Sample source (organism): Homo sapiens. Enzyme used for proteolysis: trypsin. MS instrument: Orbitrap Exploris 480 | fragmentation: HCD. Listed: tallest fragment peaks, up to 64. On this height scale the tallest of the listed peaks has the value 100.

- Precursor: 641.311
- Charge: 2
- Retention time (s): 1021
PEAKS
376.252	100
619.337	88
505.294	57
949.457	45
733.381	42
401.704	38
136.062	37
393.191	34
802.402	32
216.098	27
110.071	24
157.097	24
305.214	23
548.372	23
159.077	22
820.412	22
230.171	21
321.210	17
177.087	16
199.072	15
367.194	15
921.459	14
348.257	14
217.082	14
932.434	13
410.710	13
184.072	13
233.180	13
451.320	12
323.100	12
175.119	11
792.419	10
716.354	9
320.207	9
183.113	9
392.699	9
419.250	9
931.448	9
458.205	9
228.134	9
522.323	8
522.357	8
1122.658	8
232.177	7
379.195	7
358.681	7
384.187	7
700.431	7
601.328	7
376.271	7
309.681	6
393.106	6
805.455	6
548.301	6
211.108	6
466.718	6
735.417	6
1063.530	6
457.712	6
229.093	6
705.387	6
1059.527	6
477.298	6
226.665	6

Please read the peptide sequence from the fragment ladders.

Precursor m/z = 641.311, charge = 2+, neutral mass = 1280.607 Da.

The b ladder begins at 1.007 (a proton) and is read from the N-terminus:
b1 376.252: +375.245 = A with the terminal +304.21
b2 505.294: +129.042 = E
b3 619.337: +114.043 = N
b4 733.381: +114.044 = N
b5 820.412: +87.031 = S
b6 949.457: +129.045 = E
Last b ion to whole peptide (MH+, less water): 314.15 = maybe Q + W; order not shown

From these steps alone: [TMTpro]-AENNSE(314.15 Da).

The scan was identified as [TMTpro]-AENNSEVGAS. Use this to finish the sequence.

314.15 = VGAS (calculated 314.159)
Total: 1280.617 Da calculated, 1280.607 Da from the precursor.

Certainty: confident, 99%
Fragment annotation: 376.25: b1; 619.34: b3; 505.29: b2; 949.46: b6; 733.38: b4; 802.40: b5-H2O; 216.10: y3-H2O; 157.10: internal VG; 305.21: cleaved tag; 159.08: y2-H2O; 820.41: b5; 177.09: y2; 199.07: internal SE-H2O; 921.46: a6; 348.26: a1; 217.08: internal SE; 932.43: b6-NH3; 792.42: a5; 716.35: b4-NH3; 931.45: b6-H2O; 228.13: internal VGA; 601.33: b3-H2O; 229.09: internal NN; 705.39: a4; 477.30: a2